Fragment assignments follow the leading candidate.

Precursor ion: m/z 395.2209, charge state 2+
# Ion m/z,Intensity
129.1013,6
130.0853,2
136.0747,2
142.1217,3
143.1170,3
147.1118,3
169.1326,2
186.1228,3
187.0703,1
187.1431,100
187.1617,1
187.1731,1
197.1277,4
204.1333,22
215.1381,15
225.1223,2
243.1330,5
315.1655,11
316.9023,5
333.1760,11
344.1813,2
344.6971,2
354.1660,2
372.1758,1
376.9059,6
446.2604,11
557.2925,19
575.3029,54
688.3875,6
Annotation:
y1+ +K 147.1118
y2+ +G 204.1333
y3+ +E 333.1760
y4+ +L 446.2604
y5+ +E 575.3029
y6+ +L 688.3875
y6++ 344.6971
b2+ +TL 215.1381
b3+ +E 344.1813
y1-H2O+ 129.1013
y1-NH3+ 130.0853
y2-H2O+ 186.1228
y3-H2O+ 315.1655
y5-H2O+ 557.2925
b2-H2O+ 197.1277
a2+ 187.1431
EG internal 187.0703
LE-H2O internal 225.1223
LE internal 243.1330
ELE-H2O internal 354.1660
ELE internal 372.1758
Proposed sequence: TLELEGK
How sure: uncertain, 50%
Other contenders: TIELEGK [uncertain, 50%]
The I/L forms fit the peaks equally well.
Observed mass: 788.427 Da

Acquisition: Species listed for the study: Yarrowia lipolytica and Rhodotorula toruloides. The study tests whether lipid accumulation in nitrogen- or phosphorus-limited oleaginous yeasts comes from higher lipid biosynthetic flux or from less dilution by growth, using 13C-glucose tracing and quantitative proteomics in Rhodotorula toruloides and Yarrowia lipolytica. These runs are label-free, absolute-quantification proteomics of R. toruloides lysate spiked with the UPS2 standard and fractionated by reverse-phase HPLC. Sample details: strain: IFO0880; material: cells; method: label-free data-dependent acquisition, Orbitrap Fusion Lumos. The proteins underwent trypsin digestion. Fragmentation by HCD.